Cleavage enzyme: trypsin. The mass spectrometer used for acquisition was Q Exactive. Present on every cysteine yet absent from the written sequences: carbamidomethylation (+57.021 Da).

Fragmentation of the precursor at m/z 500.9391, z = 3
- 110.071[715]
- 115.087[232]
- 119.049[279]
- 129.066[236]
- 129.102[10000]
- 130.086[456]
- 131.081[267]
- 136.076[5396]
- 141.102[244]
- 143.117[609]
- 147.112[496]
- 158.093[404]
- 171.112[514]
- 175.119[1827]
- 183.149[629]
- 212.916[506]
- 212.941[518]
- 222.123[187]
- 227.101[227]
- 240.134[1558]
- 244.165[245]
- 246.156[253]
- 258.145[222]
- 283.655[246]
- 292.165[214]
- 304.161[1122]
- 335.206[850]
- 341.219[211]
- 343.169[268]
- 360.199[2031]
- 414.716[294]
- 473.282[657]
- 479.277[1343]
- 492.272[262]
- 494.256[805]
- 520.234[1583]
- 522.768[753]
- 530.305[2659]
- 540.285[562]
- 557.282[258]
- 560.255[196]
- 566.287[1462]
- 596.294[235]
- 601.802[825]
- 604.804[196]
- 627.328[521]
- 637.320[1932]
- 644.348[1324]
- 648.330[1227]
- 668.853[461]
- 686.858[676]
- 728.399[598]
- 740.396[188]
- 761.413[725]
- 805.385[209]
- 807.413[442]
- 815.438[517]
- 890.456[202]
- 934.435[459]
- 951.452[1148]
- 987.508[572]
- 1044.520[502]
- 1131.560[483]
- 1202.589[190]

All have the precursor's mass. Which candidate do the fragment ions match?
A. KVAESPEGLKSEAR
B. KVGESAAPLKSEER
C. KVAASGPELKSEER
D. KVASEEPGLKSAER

C

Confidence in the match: 99%
Assignments: 141.102 (b3-H2O^2+), 158.093 (y1-NH3), 175.119 (y1), 304.161 (y2), 494.256 (y8^2+), 520.234 (y4), 522.768 (y9^2+), 557.282 (y10-H2O^2+), 566.287 (y10^2+), 601.802 (y11^2+), 637.320 (y12^2+), 648.330 (y5), 686.858 (y13^2+), 740.396 (b8), 761.413 (y6), 890.456 (y7), 987.508 (y8), 1044.520 (y9), 1131.560 (y10), 1202.589 (y11)
Looks chimeric with: YKEKGSYNGLNAR (3+, m/z 500.59): 246.156 (y2), 292.165 (b2), 360.199 (y3), 473.282 (y4), 530.305 (y5), 644.348 (y6), 807.413 (y7)